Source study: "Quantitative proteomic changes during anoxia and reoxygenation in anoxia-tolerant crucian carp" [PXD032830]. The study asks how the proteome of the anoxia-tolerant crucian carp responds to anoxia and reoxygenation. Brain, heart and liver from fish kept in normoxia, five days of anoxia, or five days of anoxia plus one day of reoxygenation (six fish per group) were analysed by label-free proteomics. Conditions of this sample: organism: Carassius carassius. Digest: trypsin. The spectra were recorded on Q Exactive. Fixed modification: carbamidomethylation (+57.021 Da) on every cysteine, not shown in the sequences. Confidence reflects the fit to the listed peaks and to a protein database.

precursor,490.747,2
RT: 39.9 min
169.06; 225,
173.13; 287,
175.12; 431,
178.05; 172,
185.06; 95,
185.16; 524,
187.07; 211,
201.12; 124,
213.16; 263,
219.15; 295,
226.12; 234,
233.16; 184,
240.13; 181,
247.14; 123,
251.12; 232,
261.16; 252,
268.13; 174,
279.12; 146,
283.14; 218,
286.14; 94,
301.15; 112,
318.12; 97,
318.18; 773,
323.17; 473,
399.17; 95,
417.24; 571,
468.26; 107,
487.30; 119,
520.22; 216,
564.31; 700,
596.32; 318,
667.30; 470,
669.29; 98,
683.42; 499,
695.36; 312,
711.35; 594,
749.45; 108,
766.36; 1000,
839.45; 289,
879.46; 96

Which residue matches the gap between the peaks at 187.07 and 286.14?
Observed 99.07, residue mass 99.07, matched to valine (V).

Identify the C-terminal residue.
Lysine [K].

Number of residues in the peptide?
It has 9 residues.

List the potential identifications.
EGVMFVGNK [confident, 99%]

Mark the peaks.
* 169.06 = b2-H2O
* 187.07 = b2
* 261.16 = y2
* 268.13 = b3-H2O
* 286.14 = b3
* 301.15 = y3-NH3
* 318.18 = y3
* 399.17 = b4-H2O
* 417.24 = y4
* 564.31 = y5
* 695.36 = y6

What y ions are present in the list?
y2, y3, y4, y5 and y6.